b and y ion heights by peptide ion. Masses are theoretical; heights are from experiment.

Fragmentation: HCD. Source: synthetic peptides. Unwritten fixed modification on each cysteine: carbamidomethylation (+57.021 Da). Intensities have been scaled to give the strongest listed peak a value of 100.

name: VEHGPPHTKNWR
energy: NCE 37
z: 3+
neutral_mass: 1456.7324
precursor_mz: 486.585
masses: [175.119, 229.118, 302.172, 352.696, 361.198, 366.177, 377.685, 421.225, 423.199, 469.751, 475.241, 492.257, 518.278, 520.251, 546.789, 603.336, 615.318, 617.304, 679.839, 704.384, 841.443, 938.495, 1035.548, 1092.570]
heights: [18.0, 14.0, 4.0, 10.0, 21.0, 16.0, 5.0, 21.0, 6.0, 32.0, 47.0, 2.0, 60.0, 6.0, 69.0, 52.0, 23.0, 4.0, 2.0, 100.0, 31.0, 81.0, 19.0, 16.0]
ann: ["y1", "b2", "y4++", "y5++", "y2", "b3", "b7++", "y6++", "b4", "y7++", "y3", "b9++", "y8++", "b5", "y9++", "y4", "y10++", "b6", "y11++", "y5", "y6", "y7", "y8", "y9"]

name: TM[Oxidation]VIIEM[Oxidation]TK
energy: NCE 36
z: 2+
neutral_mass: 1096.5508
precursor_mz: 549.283
masses: [147.113, 248.160, 249.090, 348.159, 395.196, 425.241, 461.243, 524.238, 574.327, 637.323, 703.370, 750.407, 849.475]
heights: [7.0, 12.0, 100.0, 30.0, 21.0, 1.0, 8.0, 25.0, 8.0, 38.0, 1.0, 31.0, 28.0]
ann: ["y1", "y2", "b2", "b3", "y3", "y7++", "b4", "y4", "b5", "y5", "b6", "y6", "y7"]

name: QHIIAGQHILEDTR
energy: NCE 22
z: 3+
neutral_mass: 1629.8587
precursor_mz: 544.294
masses: [175.119, 266.125, 276.167, 379.209, 391.194, 442.235, 443.238, 492.293, 499.780, 520.236, 534.775, 556.322, 563.330, 570.294, 620.352, 626.836, 633.320, 678.357, 683.378, 746.404, 748.410, 751.907, 883.463]
heights: [2.4, 11.8, 100.0, 8.2, 1.2, 10.6, 10.6, 2.4, 11.8, 7.1, 21.2, 3.5, 1.2, 31.8, 2.4, 49.4, 37.6, 41.2, 63.5, 12.9, 3.5, 2.4, 2.4]
ann: ["y1", "b2", "y2", "b3", "y3", "y7++", "b8++", "b4", "b9++", "y4", "y9++", "b10++", "b5", "y10++", "b6", "y11++", "y5", "b12++", "y12++", "y6", "b7", "y13++", "y7"]

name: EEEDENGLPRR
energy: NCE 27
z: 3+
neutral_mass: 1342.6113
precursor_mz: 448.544
masses: [175.119, 214.640, 259.092, 271.182, 299.693, 356.714, 421.236, 428.273, 478.749, 543.270, 607.792]
heights: [4.0, 4.0, 4.0, 2.0, 16.0, 32.0, 49.0, 4.0, 85.0, 100.0, 10.0]
ann: ["y1", "y3++", "b2", "y4++", "y5++", "y6++", "y7++", "y3", "y8++", "y9++", "y10++"]

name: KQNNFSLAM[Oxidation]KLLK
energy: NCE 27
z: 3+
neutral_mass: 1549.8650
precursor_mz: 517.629
masses: [147.113, 260.197, 316.661, 324.709, 360.177, 360.228, 371.204, 373.281, 416.719, 416.770, 452.238, 460.286, 485.247, 501.376, 533.820, 589.803, 590.842, 632.315, 646.345, 648.411, 702.887, 711.892, 719.448, 903.468, 919.565, 1050.504, 1180.676]
heights: [34.0, 12.0, 4.0, 5.0, 11.0, 20.0, 11.0, 7.0, 3.0, 15.0, 2.0, 8.0, 17.0, 10.0, 8.0, 7.0, 34.0, 26.0, 37.0, 26.0, 20.0, 4.0, 100.0, 7.0, 18.0, 3.0, 3.0]
ann: ["y1", "y2", "b5++", "y5++", "b6++", "y6++", "b3", "y3", "b7++", "y7++", "b8++", "y8++", "b4", "y4", "y9++", "b10++", "y10++", "b5", "b11++", "y5", "b12++", "y12++", "y6", "b8", "y8", "b9", "y10"]

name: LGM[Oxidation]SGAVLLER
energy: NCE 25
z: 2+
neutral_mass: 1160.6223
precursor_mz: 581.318
masses: [171.113, 175.119, 304.162, 318.148, 405.180, 417.246, 462.202, 496.266, 524.776, 530.330, 533.239, 629.398, 632.307, 700.435, 745.391, 757.457, 844.489, 858.475, 987.518, 991.524, 1048.546]
heights: [8.0, 15.0, 18.0, 30.0, 18.0, 28.0, 10.0, 80.0, 29.0, 50.0, 15.0, 45.0, 19.0, 29.0, 12.0, 57.0, 100.0, 10.0, 3.0, 7.0, 21.0]
ann: ["b2", "y1", "y2", "b3", "b4", "y3", "b5", "y9++", "y10++", "y4", "b6", "y5", "b7", "y6", "b8", "y7", "y8", "b9", "b10", "y9", "y10"]

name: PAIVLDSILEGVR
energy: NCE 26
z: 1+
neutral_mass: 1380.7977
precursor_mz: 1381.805
masses: [175.119, 331.209, 381.250, 460.251, 773.452, 809.477, 922.561, 1051.603, 1108.625, 1207.693]
heights: [3.0, 30.0, 3.0, 5.0, 100.0, 4.0, 4.0, 8.0, 4.0, 7.0]
ann: ["y1", "y3", "b4", "y4", "y7", "b8", "b9", "b10", "b11", "b12"]

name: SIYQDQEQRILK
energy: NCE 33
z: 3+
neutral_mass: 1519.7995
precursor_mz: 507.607
masses: [147.113, 201.123, 260.197, 373.281, 457.775, 515.288, 529.382, 579.317, 657.441, 660.849, 717.391, 786.483, 914.542, 1029.569, 1157.627]
heights: [20.0, 22.2, 11.1, 2.2, 8.9, 22.2, 6.7, 28.9, 17.8, 100.0, 2.2, 17.8, 17.8, 55.6, 6.7]
ann: ["y1", "b2", "y2", "y3", "y7++", "y8++", "y4", "y9++", "y5", "y10++", "y11++", "y6", "y7", "y8", "y9"]

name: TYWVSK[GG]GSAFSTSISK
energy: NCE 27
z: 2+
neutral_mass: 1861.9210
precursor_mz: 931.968
masses: [147.113, 234.145, 265.118, 434.261, 451.198, 535.309, 550.266, 622.341, 637.298, 657.338, 706.873, 769.409, 799.912, 840.446, 879.436, 927.478, 984.500, 1226.638, 1313.670, 1412.738]
heights: [6.0, 21.0, 28.0, 11.0, 83.0, 8.0, 26.0, 21.0, 8.0, 24.0, 14.0, 18.0, 53.0, 15.0, 11.0, 21.0, 100.0, 29.0, 96.0, 36.0]
ann: ["y1", "y2", "b2", "y4", "b3", "y5", "b4", "y6", "b5", "y12++", "y13++", "y7", "y14++", "y8", "b6", "y9", "y10", "y11", "y12", "y13"]

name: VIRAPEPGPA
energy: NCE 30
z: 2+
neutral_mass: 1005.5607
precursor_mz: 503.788
masses: [187.108, 213.160, 244.129, 341.182, 369.261, 382.227, 410.737, 440.298, 459.264, 666.393, 794.416, 820.468]
heights: [100.0, 3.0, 15.0, 61.0, 5.0, 3.0, 5.0, 6.0, 9.0, 98.0, 13.0, 75.0]
ann: ["y2", "b2", "y3", "y4", "b3", "b7++", "b8++", "b4", "b9++", "b6", "y8", "b8"]